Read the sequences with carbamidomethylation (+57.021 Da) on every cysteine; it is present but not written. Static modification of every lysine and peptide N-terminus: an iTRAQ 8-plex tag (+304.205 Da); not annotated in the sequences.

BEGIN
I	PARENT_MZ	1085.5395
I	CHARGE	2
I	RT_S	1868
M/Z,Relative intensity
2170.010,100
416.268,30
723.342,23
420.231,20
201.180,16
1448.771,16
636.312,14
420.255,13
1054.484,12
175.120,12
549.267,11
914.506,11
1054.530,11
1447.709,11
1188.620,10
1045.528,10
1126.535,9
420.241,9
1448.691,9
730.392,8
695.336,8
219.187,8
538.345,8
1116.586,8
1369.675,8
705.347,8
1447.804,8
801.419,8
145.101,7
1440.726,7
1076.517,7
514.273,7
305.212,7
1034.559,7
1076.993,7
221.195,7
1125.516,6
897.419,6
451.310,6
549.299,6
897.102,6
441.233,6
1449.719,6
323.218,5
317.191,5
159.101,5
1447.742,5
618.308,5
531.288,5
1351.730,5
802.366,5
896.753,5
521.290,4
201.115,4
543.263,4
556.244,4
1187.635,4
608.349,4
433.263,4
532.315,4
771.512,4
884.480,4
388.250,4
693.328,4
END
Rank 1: DESSPYAAMLAAQDVAAR
Probability: 99%
Monoisotopic mass: 2169.0679 Da; Error: -1.6 ppm; Explained intensity: 37%; Precursor neutral mass: 2169.064 Da; Order taken from the database: E2-S3, P5-Y6, A12-Q13
Peak annotations: {"y1": 175.120, "tag ion": 305.212, "y3": 317.191, "y4": 416.268, "b1": 420.241, "y10-H2O++": 514.273, "a2": 521.290, "y5": 531.288, "b3-H2O": 618.308, "b3": 636.312, "b4-H2O": 705.347, "b4": 723.342, "y7": 730.392, "y8": 801.419, "y9": 914.506, "y10": 1045.528, "b7": 1054.484, "parent-H2O++": 1076.517, "y11": 1116.586, "b8": 1125.516, "y12": 1187.635, "b10": 1369.675, "b11": 1440.726, "y14": 1447.742}

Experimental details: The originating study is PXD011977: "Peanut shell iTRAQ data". The sample material stems from Arachis hypogaea. The sample: run type: fraction series; material: shell; extract: high-pH reversed-phase peptide fraction; itraq channels: mixed treatment conditions. For digestion, trypsin was used. The data come from TripleTOF 5600.